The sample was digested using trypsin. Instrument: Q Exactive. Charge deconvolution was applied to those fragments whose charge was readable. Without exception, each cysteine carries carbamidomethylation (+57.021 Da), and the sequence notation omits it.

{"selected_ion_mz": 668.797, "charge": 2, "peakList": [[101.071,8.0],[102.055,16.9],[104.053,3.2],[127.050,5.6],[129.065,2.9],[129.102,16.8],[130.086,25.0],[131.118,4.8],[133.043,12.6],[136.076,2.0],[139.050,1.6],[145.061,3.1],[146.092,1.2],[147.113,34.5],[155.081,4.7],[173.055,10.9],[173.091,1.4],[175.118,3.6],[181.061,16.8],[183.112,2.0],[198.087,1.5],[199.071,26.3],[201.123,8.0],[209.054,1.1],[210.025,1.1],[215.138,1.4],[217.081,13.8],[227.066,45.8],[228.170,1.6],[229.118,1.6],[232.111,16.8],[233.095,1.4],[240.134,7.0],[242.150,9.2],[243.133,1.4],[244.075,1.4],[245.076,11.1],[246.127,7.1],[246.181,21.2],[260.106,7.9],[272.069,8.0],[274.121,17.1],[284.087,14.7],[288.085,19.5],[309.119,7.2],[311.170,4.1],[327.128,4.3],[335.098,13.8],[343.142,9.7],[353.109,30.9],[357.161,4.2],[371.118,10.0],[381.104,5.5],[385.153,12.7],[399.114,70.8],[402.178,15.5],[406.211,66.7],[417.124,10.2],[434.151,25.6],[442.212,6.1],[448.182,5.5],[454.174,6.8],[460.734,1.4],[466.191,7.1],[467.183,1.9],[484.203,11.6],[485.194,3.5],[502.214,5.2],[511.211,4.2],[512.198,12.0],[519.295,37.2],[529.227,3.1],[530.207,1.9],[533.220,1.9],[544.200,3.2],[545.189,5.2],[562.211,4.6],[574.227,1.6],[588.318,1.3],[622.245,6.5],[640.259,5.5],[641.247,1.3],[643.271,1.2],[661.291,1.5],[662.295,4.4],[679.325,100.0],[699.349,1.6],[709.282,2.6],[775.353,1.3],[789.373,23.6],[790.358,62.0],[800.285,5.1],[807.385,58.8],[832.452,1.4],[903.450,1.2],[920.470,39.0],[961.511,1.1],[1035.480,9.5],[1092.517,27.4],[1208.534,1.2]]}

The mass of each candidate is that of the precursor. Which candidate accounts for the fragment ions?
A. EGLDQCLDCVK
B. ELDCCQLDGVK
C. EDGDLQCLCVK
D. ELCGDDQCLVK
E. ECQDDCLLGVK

Answer: C
Series b and y, matched ions: 3 for A, 3 for B, 12 for C, 4 for D and 2 for E.

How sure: 99%
Ion assignments: y(5)+ at 679.325 | b(4)-H2O+ at 399.114 | y(3)+ at 406.211 | y(6)-NH3+ at 790.358 | y(6)+ at 807.385 | b(2)-H2O+ at 227.066 | y(7)+ at 920.470 | y(4)+ at 519.295 | y(1)+ at 147.113 | y(9)+ at 1092.517 | int CLC at 434.151 | y(1)-NH3+ at 130.086 | y(2)+ at 246.181 | int CL at 274.121 | a(1)+ at 102.055 | int CV-CO at 232.111 | y(1)-H2O+ at 129.102 | int LQC at 402.178 | b(3)-H2O+ at 284.087 | a(2)+ at 217.081 | imm. C(cam) at 133.043 | b(5)-H2O+ at 512.198 | b(2)+ at 245.076 | int DG at 173.055 | b(4)+ at 417.124 | int LQ at 242.150 | imm. Q at 101.071 | int DL-CO at 201.123 | int CV at 260.106 | int CL-CO at 246.127 | b(6)-H2O+ at 640.259 | a(5)+ at 502.214 | b(7)-H2O+ at 800.285 | int QCLC at 562.211 | y(5)-NH3+ at 662.295 | int DG-CO at 145.061 | int CLCV at 533.220 | b(5)+ at 530.207 | int DL at 229.118 | y(2)-H2O+ at 228.170 | y(7)++ at 460.734 | y(7)-NH3+ at 903.450